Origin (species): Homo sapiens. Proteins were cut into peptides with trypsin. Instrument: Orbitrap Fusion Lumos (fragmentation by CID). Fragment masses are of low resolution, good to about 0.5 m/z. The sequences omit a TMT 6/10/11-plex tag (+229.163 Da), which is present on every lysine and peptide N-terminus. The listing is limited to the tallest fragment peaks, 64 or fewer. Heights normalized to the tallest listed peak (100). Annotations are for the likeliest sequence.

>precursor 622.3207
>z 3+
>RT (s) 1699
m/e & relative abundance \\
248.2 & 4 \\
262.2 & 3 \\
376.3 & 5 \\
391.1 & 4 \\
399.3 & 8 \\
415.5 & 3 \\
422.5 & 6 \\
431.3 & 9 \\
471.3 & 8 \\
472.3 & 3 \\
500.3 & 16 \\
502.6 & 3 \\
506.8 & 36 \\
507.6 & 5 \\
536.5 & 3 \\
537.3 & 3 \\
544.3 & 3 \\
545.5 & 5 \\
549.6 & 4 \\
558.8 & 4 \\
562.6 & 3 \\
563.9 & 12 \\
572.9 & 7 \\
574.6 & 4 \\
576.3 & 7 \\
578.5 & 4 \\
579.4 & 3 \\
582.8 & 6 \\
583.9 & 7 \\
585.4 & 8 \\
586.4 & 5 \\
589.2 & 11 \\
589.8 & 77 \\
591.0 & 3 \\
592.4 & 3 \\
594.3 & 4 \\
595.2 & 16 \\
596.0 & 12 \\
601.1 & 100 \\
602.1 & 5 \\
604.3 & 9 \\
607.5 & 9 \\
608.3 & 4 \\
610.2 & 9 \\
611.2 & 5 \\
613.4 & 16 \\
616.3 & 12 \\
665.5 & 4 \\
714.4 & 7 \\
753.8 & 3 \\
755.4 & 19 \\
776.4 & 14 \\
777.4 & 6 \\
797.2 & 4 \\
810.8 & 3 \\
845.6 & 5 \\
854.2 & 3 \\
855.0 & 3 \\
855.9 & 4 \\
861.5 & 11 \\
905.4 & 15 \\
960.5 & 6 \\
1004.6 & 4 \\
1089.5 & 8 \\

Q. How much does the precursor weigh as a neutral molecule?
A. By the relation M = (m/z − 1.00728) × 3, M is 1863.940 Da.

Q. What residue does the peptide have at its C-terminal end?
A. Arginine, symbol R.

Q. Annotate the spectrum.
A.
  262.2 y2
  399.3 y3
  500.3 y4
  613.4 y5
  776.4 y6
  905.4 y7
  1004.6 y8
  576.3 y9(2+)
  471.3 b3
  585.4 b4
  714.4 b5
  861.5 b6
  431.3 b6(2+)
  960.5 b7
  1089.5 b8
  616.3 precursor-18(3+)
  777.4 y6+i

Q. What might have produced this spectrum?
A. AGLNEM[Oxidation]VEYITHSR
Reliability: very high, 99%
Alternatives: nothing close

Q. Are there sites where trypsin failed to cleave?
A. Zero missed sites.

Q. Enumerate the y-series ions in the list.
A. y2, y3, y4, y5, y6, y7, y8 and y9.